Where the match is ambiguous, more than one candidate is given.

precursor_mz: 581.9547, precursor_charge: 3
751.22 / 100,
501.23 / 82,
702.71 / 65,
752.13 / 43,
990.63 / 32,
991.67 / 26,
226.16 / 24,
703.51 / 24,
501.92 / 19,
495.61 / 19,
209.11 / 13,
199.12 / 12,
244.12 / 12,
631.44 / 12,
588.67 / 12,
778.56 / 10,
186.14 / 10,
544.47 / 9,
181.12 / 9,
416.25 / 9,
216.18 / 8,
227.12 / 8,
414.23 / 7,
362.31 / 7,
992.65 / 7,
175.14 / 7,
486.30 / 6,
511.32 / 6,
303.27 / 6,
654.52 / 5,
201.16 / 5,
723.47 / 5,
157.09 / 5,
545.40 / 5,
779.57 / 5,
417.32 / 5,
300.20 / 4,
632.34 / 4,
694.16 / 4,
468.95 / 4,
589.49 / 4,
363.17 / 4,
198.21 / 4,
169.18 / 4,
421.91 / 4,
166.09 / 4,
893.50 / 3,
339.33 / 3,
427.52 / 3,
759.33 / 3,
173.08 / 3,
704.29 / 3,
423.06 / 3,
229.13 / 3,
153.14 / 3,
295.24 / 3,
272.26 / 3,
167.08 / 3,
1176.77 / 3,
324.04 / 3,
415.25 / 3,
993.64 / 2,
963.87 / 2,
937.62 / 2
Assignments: y1 +R 175.14, y2 +Q 303.27, y3 +L 416.25, y3²⁺ 209.11, y4 +Q 544.47, y5 +S 631.44, y6 +F 778.56, y7 +D 893.50, y8 +P 990.63, y9²⁺ +K(cam) 588.67, y11²⁺ +PM 702.71, y12²⁺ +P 751.22, y12³⁺ 501.23, b2 +EN 244.12, b2-H2O 226.16, a2 216.18, y5 13C 632.34, y6 13C 779.57
Top hit: ENPPMK(cam)PDFSQLQR
Estimated confidence: 0.80
Alternatives: ENPPM(cam)KPDFSQLQR, 0.10
The site of the modification is ambiguous.
From protein: Histone chaperone ASF1B (ASF1B, Q9NVP2); Protein positions: 124-137; Species: Homo sapiens; Measured neutral mass: 1742.842 Da

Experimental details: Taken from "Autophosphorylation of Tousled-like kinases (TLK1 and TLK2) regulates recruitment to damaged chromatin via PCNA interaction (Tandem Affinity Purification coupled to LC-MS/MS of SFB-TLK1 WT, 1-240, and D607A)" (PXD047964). Derived from Homo sapiens. Sample details: strain: HEK293T; material: cells; treatment: tandem affinity purification with SFB-TLK1 bait; extract: streptavidin and S-protein affinity purified complexes. Protease: trypsin. Measurements were performed with Orbitrap Fusion Lumos as the instrument. The fragment scans are low resolution (about ±0.5 m/z).